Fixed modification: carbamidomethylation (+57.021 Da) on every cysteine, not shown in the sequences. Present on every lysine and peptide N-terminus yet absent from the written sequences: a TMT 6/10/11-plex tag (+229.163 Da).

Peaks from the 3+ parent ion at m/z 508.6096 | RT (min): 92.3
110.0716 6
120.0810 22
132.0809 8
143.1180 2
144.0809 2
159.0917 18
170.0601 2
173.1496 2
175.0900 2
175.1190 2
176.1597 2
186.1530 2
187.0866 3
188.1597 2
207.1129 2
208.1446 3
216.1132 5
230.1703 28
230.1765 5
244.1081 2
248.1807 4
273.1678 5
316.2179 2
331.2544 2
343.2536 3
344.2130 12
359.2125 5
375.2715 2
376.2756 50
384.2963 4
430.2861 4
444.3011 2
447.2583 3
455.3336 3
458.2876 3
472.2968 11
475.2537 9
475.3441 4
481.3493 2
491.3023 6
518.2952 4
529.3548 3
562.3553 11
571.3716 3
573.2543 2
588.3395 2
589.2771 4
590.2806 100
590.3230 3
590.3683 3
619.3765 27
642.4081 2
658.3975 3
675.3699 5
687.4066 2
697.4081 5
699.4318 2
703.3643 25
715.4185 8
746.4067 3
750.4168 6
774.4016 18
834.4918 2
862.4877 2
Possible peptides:
1. NMDIAMGWK | 99%
Precursor error: +1.8 ppm | Matched intensity: 66% | Bond coverage: 8 of 8 | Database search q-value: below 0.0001 | From protein: tRNA methyltransferase 10 homolog C (TRMT10C, Q7L0Y3) | Location: 186-194 | Protein's organism: Homo sapiens | Precursor neutral mass: 1522.807 Da | Order taken from the database: none
Ion assignments:
110.0716 6 <?>
120.0810 22 <?>
132.0809 8 <?>
143.1180 2 <?>
144.0809 2 <?>
159.0917 18 <W immonium>
170.0601 2 <?>
173.1496 2 <?>
175.0900 2 <?>
175.1190 2 <?>
176.1597 2 <?>
186.1530 2 <?>
187.0866 3 <?>
188.1597 2 <?>
207.1129 2 <?>
208.1446 3 <?>
216.1132 5 <int. GW-CO>
230.1703 28 <cleaved tag>
230.1765 5 <?>
244.1081 2 <int. GW>
248.1807 4 <?>
273.1678 5 <y2-NH3++>
316.2179 2 <a1>
331.2544 2 <?>
343.2536 3 <?>
344.2130 12 <b1>
359.2125 5 <?>
375.2715 2 <?>
376.2756 50 <y1>
384.2963 4 <?>
430.2861 4 <?>
444.3011 2 <?>
447.2583 3 <a2>
455.3336 3 <?>
458.2876 3 <?>
472.2968 11 <?>
475.2537 9 <b2>
475.3441 4 <?>
481.3493 2 <?>
491.3023 6 <?>
518.2952 4 <?>
529.3548 3 <?>
562.3553 11 <y2>
571.3716 3 <?>
573.2543 2 <b3-NH3>
588.3395 2 <?>
589.2771 4 <?>
590.2806 100 <b3>
590.3230 3 <?>
590.3683 3 <?>
619.3765 27 <y3>
642.4081 2 <?>
658.3975 3 <?>
675.3699 5 <a4>
687.4066 2 <?>
697.4081 5 <?>
699.4318 2 <?>
703.3643 25 <b4>
715.4185 8 <?>
746.4067 3 <a5>
750.4168 6 <y4>
774.4016 18 <b5>
834.4918 2 <?>
862.4877 2 <?>

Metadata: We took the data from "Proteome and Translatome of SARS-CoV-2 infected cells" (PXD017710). Sampled organism(s): Homo sapiens. Sample conditions: run type: fraction series; material: cells; fraction: 6. The peptides result from digestion with trypsin. The spectra come from Q Exactive HF, and fragmentation was by HCD.